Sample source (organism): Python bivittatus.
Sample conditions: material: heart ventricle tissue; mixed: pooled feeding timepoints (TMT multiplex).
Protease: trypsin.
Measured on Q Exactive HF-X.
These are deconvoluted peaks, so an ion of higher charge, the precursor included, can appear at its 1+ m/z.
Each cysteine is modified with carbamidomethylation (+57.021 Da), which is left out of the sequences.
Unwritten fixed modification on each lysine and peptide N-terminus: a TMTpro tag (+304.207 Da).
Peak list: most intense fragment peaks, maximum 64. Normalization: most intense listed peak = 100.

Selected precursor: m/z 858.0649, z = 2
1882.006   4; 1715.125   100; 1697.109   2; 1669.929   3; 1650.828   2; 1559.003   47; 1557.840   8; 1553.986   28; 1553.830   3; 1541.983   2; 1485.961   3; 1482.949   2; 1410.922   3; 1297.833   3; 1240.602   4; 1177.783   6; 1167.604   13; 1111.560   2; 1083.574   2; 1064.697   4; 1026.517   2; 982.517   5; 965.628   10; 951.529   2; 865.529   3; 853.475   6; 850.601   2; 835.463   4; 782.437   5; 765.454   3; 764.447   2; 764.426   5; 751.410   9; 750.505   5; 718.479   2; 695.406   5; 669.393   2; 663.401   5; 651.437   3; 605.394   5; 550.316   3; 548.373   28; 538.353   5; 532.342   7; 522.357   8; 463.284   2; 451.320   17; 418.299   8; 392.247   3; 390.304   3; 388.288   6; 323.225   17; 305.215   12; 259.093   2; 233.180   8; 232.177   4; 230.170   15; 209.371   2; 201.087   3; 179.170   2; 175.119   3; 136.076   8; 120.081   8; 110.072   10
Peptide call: LKDVLSK (confidence 90%)
Formula: C60[13C]21H142N12[15N]6O20
Monoisotopic mass: 1714.1174 Da
Precursor mass error: -1.3 ppm
Measured neutral mass: 1714.115 Da
Residues whose order the peaks leave open: none
Ion assignments: 1715.13 is parent, 451.32 is y1, 305.22 is cleaved tag, 965.63 is b3, 418.30 is b1, 1177.78 is b5, 750.51 is y4, 538.35 is y2, 1064.70 is b4, 651.44 is y3, 865.53 is y5, 390.30 is a1, 1297.83 is y6, 850.60 is b2